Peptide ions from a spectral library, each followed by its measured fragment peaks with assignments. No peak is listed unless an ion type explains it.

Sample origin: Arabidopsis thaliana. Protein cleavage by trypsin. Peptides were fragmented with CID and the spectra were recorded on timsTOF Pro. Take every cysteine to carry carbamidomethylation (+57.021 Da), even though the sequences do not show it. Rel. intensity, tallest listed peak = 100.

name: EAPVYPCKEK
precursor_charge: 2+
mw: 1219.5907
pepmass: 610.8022
msms:
  280.132: 2  # b3-H2O
  298.144: 1  # b3
  360.198: 5  # int(PVY)
  369.217: 2  # a4
  379.203: 5  # b4-H2O
  386.192: 3  # int(PCK)
  397.212: 1  # b4
  404.260: 3  # y3
  412.708: 2  # y6 2+
  515.234: 5  # int(PCKE)
  532.288: 1  # a5
  542.271: 1  # b5-H2O
  560.279: 2  # b5
  564.290: 3  # y4
  643.336: 7  # y5-H2O
  661.342: 50  # y5
  806.399: 5  # y6-H2O
  824.409: 35  # y6
  923.477: 2  # y7
  1002.513: 3  # y8-H2O
  1020.533: 100  # y8
  1091.573: 10  # y9
  1220.617: 21  # precursor
Assignment confidence: 0.99

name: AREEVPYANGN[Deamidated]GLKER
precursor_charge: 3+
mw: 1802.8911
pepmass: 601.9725
msms:
  304.169: 4  # y2
  341.683: 15  # b6 2+
  359.201: 12  # y6 2+
  423.216: 2  # b7 2+
  432.264: 2  # y3
  486.240: 12  # b4
  545.351: 4  # y4
  557.309: 6  # a5
  585.308: 78  # b5
  585.336: 5  # y5-NH3
  610.320: 5  # y11 2+
  717.403: 15  # y6
  774.419: 42  # y7
  815.413: 3  # b15 2+
  845.431: 39  # b7
  871.427: 4  # y8-NH3
  888.462: 36  # y8
  899.439: 5  # b8-NH3
  916.468: 20  # b8
  941.491: 5  # y9-H2O
  942.474: 10  # y9-NH3
  959.510: 30  # y9
  1030.519: 4  # b9
  1122.586: 7  # y10
  1803.922: 100  # precursor
Assignment confidence: 0.95